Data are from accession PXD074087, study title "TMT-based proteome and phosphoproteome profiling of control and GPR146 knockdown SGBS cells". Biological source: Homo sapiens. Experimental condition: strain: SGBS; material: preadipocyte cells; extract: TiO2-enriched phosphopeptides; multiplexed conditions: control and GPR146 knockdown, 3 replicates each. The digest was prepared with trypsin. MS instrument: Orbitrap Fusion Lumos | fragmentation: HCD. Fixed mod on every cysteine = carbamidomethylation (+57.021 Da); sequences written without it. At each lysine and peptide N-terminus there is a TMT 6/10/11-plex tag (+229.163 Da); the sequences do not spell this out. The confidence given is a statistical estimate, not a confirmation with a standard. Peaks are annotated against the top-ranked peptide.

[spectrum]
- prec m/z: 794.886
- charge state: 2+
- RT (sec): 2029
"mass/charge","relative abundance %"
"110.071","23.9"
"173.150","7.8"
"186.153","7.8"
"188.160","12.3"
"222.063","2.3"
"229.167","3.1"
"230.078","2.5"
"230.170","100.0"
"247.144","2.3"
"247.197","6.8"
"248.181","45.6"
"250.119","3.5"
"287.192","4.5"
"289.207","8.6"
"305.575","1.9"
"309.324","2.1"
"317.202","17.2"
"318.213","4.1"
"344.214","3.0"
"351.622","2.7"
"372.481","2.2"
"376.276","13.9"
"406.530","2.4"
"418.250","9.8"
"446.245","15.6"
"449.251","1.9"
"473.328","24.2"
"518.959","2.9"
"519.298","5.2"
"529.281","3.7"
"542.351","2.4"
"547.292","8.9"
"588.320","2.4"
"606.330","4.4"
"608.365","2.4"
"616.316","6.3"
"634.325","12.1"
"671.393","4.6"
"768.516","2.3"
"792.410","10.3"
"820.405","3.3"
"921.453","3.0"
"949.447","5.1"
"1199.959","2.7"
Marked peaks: y1 = 376.28, y2 = 473.33, b1 = 317.20, b2 = 446.25, b3 = 547.29, b4 = 634.33, b5 = 820.41, b6 = 949.45, y3-98 = 542.35, y4-98 = 671.39, b3-18 = 529.28, b4-18 = 616.32, a1 = 289.21, a2 = 418.25, a3 = 519.30, a4 = 606.33, a5 = 792.41, a6 = 921.45, intact tag = 230.17
Candidates: {"SETSWES[+79.9663]PK": 0.99}
Formula: C61[13C]8H108N13[15N]2O25P | Calculated mass: 1587.7587 Da | Explained intensity: 62% | Protein: Protein LYRIC (MTDH, Q86UE4) | Location: 562-570 | Taxon: Homo sapiens